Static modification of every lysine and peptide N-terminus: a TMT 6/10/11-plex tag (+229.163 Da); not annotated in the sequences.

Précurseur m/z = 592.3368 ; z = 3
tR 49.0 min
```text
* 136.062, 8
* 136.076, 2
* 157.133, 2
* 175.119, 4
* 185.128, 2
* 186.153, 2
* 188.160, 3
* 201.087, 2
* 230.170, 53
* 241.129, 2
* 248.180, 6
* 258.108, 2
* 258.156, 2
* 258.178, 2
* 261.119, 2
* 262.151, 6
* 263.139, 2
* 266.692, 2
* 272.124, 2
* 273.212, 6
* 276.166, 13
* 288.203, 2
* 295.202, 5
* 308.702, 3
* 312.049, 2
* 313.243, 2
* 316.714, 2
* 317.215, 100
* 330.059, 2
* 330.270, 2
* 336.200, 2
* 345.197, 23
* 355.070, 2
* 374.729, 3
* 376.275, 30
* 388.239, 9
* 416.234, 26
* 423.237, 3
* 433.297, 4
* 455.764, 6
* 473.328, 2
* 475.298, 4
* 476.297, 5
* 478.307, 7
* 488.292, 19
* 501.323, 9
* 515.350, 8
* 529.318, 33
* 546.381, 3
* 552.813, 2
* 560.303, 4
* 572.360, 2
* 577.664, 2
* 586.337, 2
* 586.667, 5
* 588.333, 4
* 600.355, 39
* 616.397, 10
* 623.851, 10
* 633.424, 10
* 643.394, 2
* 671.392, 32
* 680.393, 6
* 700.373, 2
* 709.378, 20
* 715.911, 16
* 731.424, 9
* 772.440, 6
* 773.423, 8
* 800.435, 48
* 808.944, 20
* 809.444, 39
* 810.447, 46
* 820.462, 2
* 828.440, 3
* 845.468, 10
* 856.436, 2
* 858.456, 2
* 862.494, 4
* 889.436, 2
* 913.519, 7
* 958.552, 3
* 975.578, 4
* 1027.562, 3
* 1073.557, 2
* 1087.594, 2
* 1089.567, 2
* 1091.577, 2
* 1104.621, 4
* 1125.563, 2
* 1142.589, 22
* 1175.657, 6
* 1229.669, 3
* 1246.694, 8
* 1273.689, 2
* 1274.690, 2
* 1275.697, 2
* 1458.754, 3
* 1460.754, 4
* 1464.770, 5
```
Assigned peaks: y_1 (376.28) | y_2^2 (266.69) | y_3 (633.42) | y_3^2 (317.22) | y_4^2 (374.73) | y_5 (862.49) | y_6 (975.58) | y_6^2 (488.29) | y_7 (1104.62) | y_7^2 (552.81) | y_8 (1175.66) | y_8^2 (588.33) | y_9 (1246.69) | y_9^2 (623.85) | y_10^2 (680.39) | y_11^2 (715.91) | b_1 (345.20) | b_2 (416.23) | b_3 (529.32) | b_4 (600.36) | b_5 (671.39) | b_6 (800.44) | b_7 (913.52) | b_8 (1027.56) | b_9 (1142.59) | b_11^2 (700.37) | y_2-NH3 (515.35) | y_2-NH3^2 (258.18) | y_3-NH3 (616.40) | y_3-NH3^2 (308.70) | y_4-NH3 (731.42) | y_5-NH3 (845.47) | y_5-NH3^2 (423.24) | y_6-NH3 (958.55) | y_7-NH3 (1087.59) | y_9-NH3 (1229.67) | b_9-NH3 (1125.56) | a_2 (388.24) | a_3 (501.32) | a_4 (572.36) | a_5 (643.39) | a_6 (772.44) | precursor-H2O^3 (586.34) | precursor-NH3^3 (586.67) | internal-AI-CO (157.13) | internal-AI (185.13) | internal-AE (201.09) | internal-TR (258.16) | internal-AAE (272.12) | cleaved tag (230.17)
Top candidate: DAIAAELNDTRK 0.90
Modified residues: only the fixed ones
Elemental formula: C70[13C]8H133N19[15N]2O25
Error: -5.9 ppm
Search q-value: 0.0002
Measured neutral mass: 1773.989 Da

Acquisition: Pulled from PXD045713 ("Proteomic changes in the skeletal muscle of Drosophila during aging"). The sample was prepared from Drosophila melanogaster. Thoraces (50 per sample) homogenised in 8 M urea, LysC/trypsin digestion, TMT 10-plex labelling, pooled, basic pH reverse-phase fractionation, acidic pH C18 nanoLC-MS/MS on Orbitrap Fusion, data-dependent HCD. The digesting enzyme was trypsin. Data were collected with HCD fragmentation on Orbitrap Fusion.